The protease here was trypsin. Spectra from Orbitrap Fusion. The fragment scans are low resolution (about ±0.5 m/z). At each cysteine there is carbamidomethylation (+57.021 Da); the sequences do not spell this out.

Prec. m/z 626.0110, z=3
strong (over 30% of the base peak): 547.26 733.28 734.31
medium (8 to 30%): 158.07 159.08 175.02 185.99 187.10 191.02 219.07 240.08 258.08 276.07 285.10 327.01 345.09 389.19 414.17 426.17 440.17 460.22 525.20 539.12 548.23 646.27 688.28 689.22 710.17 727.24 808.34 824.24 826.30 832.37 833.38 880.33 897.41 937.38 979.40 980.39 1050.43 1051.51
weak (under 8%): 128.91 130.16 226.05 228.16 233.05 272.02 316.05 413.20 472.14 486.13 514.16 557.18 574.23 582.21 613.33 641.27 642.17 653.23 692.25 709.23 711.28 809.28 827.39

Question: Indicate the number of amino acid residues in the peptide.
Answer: Peptide length = 19 residues.

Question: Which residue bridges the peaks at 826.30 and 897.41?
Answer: Taking the difference yields 71.11, in agreement with alanine (A), residue mass 71.04.

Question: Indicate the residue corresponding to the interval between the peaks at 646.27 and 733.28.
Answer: Peak-to-peak difference 87.01; matches serine (S), residue mass 87.03.

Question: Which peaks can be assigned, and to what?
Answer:
y1-H2O: 128.91
a2: 158.07
b2: 185.99
y2-H2O: 258.08
y2: 276.07
b3: 285.10
y3: 389.19
b4: 413.20
b9(2+): 414.17
b10-H2O(2+): 440.17
y4: 460.22
a5: 472.14
b6-H2O: 539.12
y5: 547.26
y5 isotope: 548.23
b6: 557.18
y6: 646.27
b7-NH3: 653.23
b8-NH3: 710.17
b8-NH3 isotope: 711.28
b8: 727.24
y7: 733.28
y7 isotope: 734.31
b9-H2O: 808.34
b9: 826.30
b9 isotope: 827.39
y8: 832.37
y8 isotope: 833.38
b10-NH3: 880.33
b10: 897.41
y9: 979.40
y10: 1050.43
y10 isotope: 1051.51

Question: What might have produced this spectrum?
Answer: NAVQSGLGVAFVSVSAIEK
Probability: 0.99